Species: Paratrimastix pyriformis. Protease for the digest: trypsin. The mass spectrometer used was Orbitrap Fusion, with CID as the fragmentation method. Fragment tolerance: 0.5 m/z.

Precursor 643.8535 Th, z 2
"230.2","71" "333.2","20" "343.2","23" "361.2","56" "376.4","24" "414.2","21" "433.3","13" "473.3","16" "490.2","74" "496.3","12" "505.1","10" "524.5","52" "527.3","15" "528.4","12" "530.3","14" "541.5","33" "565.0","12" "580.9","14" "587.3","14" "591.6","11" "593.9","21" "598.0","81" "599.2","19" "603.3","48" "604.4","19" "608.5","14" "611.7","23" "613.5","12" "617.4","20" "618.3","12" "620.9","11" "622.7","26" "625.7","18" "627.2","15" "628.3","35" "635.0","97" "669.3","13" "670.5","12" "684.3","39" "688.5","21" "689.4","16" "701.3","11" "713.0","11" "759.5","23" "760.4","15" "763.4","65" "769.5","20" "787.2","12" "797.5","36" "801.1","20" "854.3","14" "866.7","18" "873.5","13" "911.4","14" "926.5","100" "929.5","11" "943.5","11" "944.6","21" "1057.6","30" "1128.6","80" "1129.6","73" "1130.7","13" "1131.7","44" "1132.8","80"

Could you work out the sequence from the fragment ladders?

The neutral mass of the precursor (m/z 643.8535, 2+) is 1285.692 Da.

From a start of water plus a proton (19.018), the y ions read from the C-terminal end:
y1 376.4: +357.4 = K(+229.16)
y2 433.3: +56.9 = G
y3 490.2: +56.9 = G
y4 603.3: +113.1 = L/I
y5 763.4: +160.1 = C(+57.02)
y6 926.5: +163.1 = Y
Taking the last y ion from MH+ leaves 360.2 = M with the terminal +229.16

b series | from N-terminus | start H+ (1.007):
b1 361.2: +360.2 = M with the terminal +229.16
b2 524.5: +163.3 = Y
b3 684.3: +159.8 = C(+57.02)
b4 797.5: +113.2 = L/I
b5 854.3: +56.8 = G
b6 911.4: +57.1 = G
Last b ion to whole peptide (MH+, less water): 357.3 = K(+229.16)

The matching sequence is [TMT6plex]-MYC[Carbamidomethyl]LGGK[TMT6plex], which has a calculated mass of 1285.693 Da. The mass differences alone cannot distinguish L from I.

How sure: 0.99
Explained peaks:
ion	m/z
y1	376.4
y2	433.3
y3	490.2
y4	603.3
y5	763.4
y6	926.5
b1	361.2
b2	524.5
b3	684.3
b4	797.5
b5	854.3
b6	911.4
y3-NH3	473.3
a1	333.2
a2	496.3
precursor-H2O 2+	635.0
y4 isotope	604.4